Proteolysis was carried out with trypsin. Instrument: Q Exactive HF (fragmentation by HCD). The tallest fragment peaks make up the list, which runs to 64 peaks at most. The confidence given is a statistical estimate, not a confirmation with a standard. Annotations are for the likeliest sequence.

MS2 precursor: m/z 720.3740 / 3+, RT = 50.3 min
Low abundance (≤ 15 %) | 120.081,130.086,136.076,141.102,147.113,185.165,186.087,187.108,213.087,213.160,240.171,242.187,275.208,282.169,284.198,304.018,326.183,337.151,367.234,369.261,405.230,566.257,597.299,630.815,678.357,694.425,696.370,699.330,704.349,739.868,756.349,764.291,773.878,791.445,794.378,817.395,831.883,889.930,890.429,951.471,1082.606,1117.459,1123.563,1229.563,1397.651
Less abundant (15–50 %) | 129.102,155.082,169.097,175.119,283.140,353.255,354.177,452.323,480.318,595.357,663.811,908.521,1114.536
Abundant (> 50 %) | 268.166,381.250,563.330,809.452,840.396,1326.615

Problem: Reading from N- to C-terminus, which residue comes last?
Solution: It is arginine (R).

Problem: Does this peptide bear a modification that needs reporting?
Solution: Yep: carbamidomethylation on C13.

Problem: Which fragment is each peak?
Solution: y1 (175.119), y4 (563.330), y4(2+) (282.169), y5 (678.357), y6 (791.445), y7 (951.471), y8 (1114.536), y9 (1229.563), y10 (1326.615), y10(2+) (663.811), y11 (1397.651), y11(2+) (699.330), y12(2+) (756.349), y14(2+) (840.396), y15(2+) (889.930), b2 (155.082), b3 (268.166), b4 (381.250), b5 (480.318), y14-NH3(2+) (831.883), a3 (240.171), a4 (353.255), a5 (452.323), int. PA-CO (141.102), int. PA (169.097), int. LV-CO (185.165), int. AN (186.087), int. PD (213.087), int. LV (213.160), int. PAN (283.140), int. GLL (284.198), int. PANA (354.177), int. PANAPD (566.257), int. PDYC(cam)ID (764.291), imm Y (136.076), y15(2+) M+1 (890.429)

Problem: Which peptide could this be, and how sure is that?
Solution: PGLLVPANAPDYC(cam)IDPYKR
Probability: 99%

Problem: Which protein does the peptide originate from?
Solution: Protein ZAR1-like (ZAR1L, A6NP61), residues 47 to 65.